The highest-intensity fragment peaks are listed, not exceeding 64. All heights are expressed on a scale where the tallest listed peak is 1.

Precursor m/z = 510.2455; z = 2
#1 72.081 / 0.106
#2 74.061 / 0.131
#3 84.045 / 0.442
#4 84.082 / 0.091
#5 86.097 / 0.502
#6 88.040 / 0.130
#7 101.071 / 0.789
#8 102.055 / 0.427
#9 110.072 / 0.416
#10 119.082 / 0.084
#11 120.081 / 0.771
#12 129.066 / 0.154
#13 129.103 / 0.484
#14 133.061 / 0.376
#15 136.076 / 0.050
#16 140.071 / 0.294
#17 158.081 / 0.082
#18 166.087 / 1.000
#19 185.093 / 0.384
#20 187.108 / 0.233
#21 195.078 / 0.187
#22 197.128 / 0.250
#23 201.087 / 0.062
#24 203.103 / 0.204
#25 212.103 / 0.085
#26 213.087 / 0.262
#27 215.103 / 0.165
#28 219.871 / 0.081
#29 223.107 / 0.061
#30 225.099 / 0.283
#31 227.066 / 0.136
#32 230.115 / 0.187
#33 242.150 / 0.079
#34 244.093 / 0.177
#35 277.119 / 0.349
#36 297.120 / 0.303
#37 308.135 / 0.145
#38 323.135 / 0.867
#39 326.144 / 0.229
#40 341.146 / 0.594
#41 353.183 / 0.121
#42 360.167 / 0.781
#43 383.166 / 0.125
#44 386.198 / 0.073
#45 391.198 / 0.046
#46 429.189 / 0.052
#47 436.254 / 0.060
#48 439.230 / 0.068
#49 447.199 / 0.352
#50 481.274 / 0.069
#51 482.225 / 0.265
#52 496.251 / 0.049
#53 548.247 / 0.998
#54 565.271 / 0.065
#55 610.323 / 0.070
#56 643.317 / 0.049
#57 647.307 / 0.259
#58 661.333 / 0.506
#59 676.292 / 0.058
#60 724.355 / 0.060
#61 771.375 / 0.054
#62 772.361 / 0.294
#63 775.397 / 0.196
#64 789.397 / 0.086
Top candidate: ETQITSHGF, probability 99%
Formula: C44H66N12O16; Calculated monoisotopic mass: 1018.4720 Da; Error: +4.4 ppm; Matched intensity: 61%; Protein match: Arfaptin-1 (ARFIP1, P53367); Species: Homo sapiens; Order not shown by the fragments: E1-T2
Fragment ions:
y1	166.09
y5	548.25
imm Q	101.07
y3	360.17
imm F	120.08
b3-H2O	341.15
y6	661.33
imm L/I	86.10
imm E-H2O	84.05
a1	102.06
imm H	110.07
y4	447.20
y7-NH3	772.36
internal-SH	225.10
b2-H2O	213.09
internal-TSH	326.14
a2	203.10
internal-TQ	230.12
internal-TSH-H2O	308.14
imm T	74.06
internal-TSHG	383.17
y7	789.40
internal-TQ-H2O	212.10
internal-QI	242.15
y7-H2O 2+	386.20
internal-ITSH	439.23
y2	223.11
y7-H2O	771.38
y4-H2O	429.19
y6-H2O	643.32

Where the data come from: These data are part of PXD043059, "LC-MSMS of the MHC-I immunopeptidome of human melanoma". Sample source (organism): Homo sapiens. Sample conditions: extract: MHC class I immunoprecipitated peptides. Protease: none. Instrument | orbitrap.